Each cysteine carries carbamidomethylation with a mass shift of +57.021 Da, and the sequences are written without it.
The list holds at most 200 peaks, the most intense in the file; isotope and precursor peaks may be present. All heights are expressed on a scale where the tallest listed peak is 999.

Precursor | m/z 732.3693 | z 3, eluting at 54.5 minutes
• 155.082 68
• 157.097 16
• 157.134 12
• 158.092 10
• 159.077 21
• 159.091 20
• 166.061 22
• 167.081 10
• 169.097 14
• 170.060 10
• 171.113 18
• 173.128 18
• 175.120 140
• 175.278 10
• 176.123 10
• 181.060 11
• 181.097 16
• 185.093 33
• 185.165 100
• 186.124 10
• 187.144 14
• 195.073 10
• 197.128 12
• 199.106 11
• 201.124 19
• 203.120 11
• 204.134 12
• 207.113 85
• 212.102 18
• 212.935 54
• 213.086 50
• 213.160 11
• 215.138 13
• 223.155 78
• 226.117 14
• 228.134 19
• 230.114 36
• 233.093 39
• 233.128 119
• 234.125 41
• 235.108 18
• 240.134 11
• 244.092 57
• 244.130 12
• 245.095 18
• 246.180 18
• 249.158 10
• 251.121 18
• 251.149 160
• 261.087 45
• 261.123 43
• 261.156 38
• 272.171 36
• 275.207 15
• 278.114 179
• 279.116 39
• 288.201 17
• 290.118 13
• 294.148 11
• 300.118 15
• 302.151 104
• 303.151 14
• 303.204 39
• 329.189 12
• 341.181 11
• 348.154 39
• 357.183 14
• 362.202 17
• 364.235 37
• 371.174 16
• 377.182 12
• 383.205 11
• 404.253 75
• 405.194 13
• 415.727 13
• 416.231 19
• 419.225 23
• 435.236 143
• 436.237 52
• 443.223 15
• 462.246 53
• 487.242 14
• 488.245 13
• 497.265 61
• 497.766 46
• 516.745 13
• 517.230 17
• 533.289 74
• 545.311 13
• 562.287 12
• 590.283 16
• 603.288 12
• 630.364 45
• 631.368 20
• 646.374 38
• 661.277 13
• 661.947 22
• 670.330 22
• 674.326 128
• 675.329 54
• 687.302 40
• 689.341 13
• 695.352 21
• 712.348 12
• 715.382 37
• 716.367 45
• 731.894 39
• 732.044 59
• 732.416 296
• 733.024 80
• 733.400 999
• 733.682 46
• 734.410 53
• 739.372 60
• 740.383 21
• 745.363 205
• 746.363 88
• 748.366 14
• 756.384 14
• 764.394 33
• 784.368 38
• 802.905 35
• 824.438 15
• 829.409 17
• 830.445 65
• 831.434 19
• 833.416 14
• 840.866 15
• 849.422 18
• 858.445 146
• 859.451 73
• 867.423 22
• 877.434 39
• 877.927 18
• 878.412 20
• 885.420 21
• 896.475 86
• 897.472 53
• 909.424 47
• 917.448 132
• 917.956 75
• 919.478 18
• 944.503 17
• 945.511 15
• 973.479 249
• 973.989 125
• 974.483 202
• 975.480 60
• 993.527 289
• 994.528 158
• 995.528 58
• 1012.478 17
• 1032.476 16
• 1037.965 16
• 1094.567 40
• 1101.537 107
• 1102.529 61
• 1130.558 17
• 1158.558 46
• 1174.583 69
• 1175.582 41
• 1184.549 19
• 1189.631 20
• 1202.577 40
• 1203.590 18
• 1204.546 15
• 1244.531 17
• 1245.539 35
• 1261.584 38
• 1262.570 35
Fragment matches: 246.180 y2 | 303.204 y3 | 404.253 y4 | 533.289 y5 | 646.374 y6 | 896.475 y8 | 993.527 y9 | 497.265 y9²⁺ | 1094.567 y10 | 867.423 y16²⁺ | 235.108 b2 | 462.246 b4 | 674.326 b6 | 745.363 b7 | 858.445 b8 | 973.479 b9 | 487.242 b9²⁺ | 1101.537 b10 | 1202.577 b11 | 1184.549 b11-H2O | 207.113 a2 | 1174.583 a11 | 348.154 int(PYS) | 590.283 int(PYSLE) | 497.766 y9²⁺+i | 675.329 b6+i | 746.363 b7+i | 859.451 b8+i | 897.472 y8+i | 974.483 b9+i | 975.480 b9+2i | 994.528 y9+i | 995.528 y9+2i | 1175.582 a11+i | 1203.590 b11+i
Hits:
1) AYARPDAIDQTPYSLETGVK [firm, 99%]
Modifications: none
Chemical formula: C97H151N25O33
Theoretical neutral mass: 2194.0906 Da
Error: -2.1 ppm
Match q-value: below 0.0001
Order not fixed by the main ion series: A1-Y2, A3-R4, P5-D6, Y13-S14, V19-K20
Probable second peptide in the scan: VIPGFMCQGGDFTNHNGTGGK, 3+, precursor 732.00. Ions: 204.134 y2 | 213.160 b2 | 261.156 y3 | 362.202 y4 | 419.225 y5 | 670.330 y7 | 784.368 y8 | 885.420 y9

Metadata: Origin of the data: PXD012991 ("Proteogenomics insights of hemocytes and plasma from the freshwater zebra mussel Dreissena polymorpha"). Sample origin: Dreissena polymorpha. Proteins were digested with trypsin. The mass spectrometer was Q Exactive.